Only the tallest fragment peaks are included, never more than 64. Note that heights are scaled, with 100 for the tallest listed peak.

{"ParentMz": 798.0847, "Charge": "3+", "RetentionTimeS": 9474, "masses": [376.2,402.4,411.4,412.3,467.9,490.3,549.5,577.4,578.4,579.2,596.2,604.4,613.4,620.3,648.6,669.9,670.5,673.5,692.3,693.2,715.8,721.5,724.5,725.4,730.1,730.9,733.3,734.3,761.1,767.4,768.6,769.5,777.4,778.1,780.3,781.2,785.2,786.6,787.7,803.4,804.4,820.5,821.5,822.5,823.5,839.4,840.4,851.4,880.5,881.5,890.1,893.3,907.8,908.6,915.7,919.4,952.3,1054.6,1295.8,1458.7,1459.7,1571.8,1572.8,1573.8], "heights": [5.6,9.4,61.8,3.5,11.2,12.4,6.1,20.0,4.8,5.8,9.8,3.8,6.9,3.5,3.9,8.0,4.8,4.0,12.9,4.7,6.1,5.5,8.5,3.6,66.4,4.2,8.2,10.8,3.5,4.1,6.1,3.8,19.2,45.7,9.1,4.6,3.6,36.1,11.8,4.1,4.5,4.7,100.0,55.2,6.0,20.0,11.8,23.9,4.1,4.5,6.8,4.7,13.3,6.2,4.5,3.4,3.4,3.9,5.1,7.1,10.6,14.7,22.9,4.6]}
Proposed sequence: TSQDFLFSQLQYLPFSNK[TMT6plex]
Est. probability: 99%
Chemical formula: C109[13C]4H167N24[15N]O32
Monoisotopic mass: 2391.2314 Da
Error: +0.4 ppm
Bonds covered: 13 of 17
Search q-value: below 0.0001
Source protein: Nuclear pore complex protein Nup205 (NUP205, Q92621)
Location: 1086-1103
Species: Homo sapiens
Residues whose order the peaks leave open: T1-F5
Matched peaks:
y1+: 376.2
y5++: 411.4
y6++: 467.9
y2+: 490.3
y7++: 549.5
y3+: 577.4
y3+ iso1: 578.4
b5+: 579.2
y8++: 613.4
y9++: 669.9
b6+: 692.3
b6+ iso1: 693.2
y4+: 724.5
y4+ iso1: 725.4
b12++: 730.1
y10++: 734.3
y11-H2O++: 768.6
y11++ or b13-H2O++: 777.4
b13++: 786.6
y5-H2O+: 803.4
y5-NH3+: 804.4
y5+: 821.5
y5+ iso1: 822.5
b7+: 839.4
b7+ iso1: 840.4
y12++: 851.4
y13++: 907.8
b9+: 1054.6
b11+: 1295.8
b12+: 1458.7
b13+: 1571.8

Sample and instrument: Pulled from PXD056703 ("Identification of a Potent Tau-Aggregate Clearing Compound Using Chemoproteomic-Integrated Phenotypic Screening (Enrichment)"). The sample originates from Homo sapiens. Sample details: strain: SH-SY5Y; material: cell lysate; extract: streptavidin enrichment of probe-labelled proteins. Digestion was done with trypsin. Acquisition details: instrument Orbitrap Fusion Lumos, fragmentation CID. Fragment masses are of low resolution, good to about 0.5 m/z.